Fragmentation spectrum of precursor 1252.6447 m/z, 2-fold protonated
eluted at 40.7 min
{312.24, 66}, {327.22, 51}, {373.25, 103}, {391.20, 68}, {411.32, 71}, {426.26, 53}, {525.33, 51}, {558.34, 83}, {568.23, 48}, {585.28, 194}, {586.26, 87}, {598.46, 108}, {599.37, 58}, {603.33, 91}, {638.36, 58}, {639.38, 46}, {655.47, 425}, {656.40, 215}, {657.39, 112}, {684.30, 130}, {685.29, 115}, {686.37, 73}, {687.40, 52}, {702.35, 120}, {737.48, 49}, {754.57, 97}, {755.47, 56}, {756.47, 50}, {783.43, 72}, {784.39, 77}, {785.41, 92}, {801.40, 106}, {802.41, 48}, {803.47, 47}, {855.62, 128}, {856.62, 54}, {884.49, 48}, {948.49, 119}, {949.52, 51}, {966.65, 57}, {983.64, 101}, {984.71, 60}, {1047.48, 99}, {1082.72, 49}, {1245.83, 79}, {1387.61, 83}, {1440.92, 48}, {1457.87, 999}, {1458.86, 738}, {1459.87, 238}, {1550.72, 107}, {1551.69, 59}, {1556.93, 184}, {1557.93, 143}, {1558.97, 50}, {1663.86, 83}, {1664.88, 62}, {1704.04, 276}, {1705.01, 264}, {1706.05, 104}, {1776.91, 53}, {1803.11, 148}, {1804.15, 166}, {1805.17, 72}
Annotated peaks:
ion	m/z
b3-H2O	373.25
b3	391.20
b5-H2O	585.28
y5	598.46
b5	603.33
y6-NH3	638.36
y6	655.47
y6 isotope	656.40
b6-H2O	684.30
b6	702.35
y7-NH3	737.48
y7	754.57
y7 isotope	755.47
b7-H2O	783.43
b7-NH3	784.39
b7	801.40
b7 isotope	802.41
y8	855.62
y8 isotope	856.62
b8	948.49
b8 isotope	949.52
y9-NH3	966.65
y9	983.64
y9 isotope	984.71
b9	1047.48
y10	1082.72
y11	1245.83
y13-NH3	1440.92
y13	1457.87
y13 isotope	1458.86
y14	1556.93
y14 isotope	1557.93
y15	1704.04
y15 isotope	1705.01
y16	1803.11
y16 isotope	1804.15
Peptide call: EM[Oxidation]NPDVVFVPDYVQTVGPILQK
Confidence in the match: firm
PTMs: oxidation on M2
Molecular formula: C114H178N26O35S
Precursor error: +3.2 ppm
Observed mass: 2503.275 Da
Order taken from the database: E1-N3, P4-D5, P10-D11, P18-K22

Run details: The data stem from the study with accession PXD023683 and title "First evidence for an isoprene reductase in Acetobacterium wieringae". The protease used was trypsin. Setup: Orbitrap Fusion Lumos, HCD. MS2 resolution: low (0.5 m/z tolerance).